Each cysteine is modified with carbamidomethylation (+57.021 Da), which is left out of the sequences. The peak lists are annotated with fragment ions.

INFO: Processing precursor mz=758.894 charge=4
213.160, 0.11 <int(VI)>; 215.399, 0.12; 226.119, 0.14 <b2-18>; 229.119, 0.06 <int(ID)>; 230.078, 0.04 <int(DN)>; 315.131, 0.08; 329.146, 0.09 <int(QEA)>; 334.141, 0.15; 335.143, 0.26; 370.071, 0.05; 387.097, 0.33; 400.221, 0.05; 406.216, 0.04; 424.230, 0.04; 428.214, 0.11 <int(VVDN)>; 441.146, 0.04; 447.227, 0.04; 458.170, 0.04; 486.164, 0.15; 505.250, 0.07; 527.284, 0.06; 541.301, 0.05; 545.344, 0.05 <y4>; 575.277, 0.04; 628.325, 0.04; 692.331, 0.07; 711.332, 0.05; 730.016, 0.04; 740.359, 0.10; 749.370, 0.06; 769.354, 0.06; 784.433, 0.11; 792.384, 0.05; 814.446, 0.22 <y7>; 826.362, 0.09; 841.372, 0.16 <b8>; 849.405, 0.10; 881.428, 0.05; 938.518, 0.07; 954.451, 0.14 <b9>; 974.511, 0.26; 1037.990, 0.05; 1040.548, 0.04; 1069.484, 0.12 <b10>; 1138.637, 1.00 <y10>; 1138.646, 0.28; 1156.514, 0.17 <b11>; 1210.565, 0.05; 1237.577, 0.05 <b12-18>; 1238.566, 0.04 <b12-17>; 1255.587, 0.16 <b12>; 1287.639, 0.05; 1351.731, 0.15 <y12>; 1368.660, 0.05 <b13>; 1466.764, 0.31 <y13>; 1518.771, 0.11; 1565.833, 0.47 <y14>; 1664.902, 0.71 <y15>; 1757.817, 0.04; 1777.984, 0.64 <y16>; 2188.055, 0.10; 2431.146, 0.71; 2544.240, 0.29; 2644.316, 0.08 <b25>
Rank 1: DKPQEADGIDSVIVVDNVPQVGPDRLEK 90%
PTMs: none; Molecular formula: C130H214N36O47; Theoretical neutral mass: 3031.5462 Da; Backbone bonds with an ion: 13 of 27; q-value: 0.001; From protein: Eukaryotic translation initiation factor 3 subunit B (eif3ba, X1WET9); Residues: 43-70; Protein's organism: Danio rerio; Precursor neutral mass: 3031.547 Da; Residues the ladder does not order: D1-G8, N17-V18, P19-V21, G22-D24, L26-K28

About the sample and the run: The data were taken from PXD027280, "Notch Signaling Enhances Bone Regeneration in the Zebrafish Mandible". Sample species: Danio rerio. The study asks how Notch signaling affects bone regeneration after mandibular injury in zebrafish, using pharmacological Notch inhibition and conditional transgenic Notch stimulation. Proteomics of the regenerating mandible tissue was used to examine how Notch shapes the metabolic landscape of the callus. Sample details: material: regenerating mandible tissue. Digestion enzyme: trypsin. Spectra from Q Exactive HF. Fragments with a clear isotope pattern were recalculated as singly charged ions.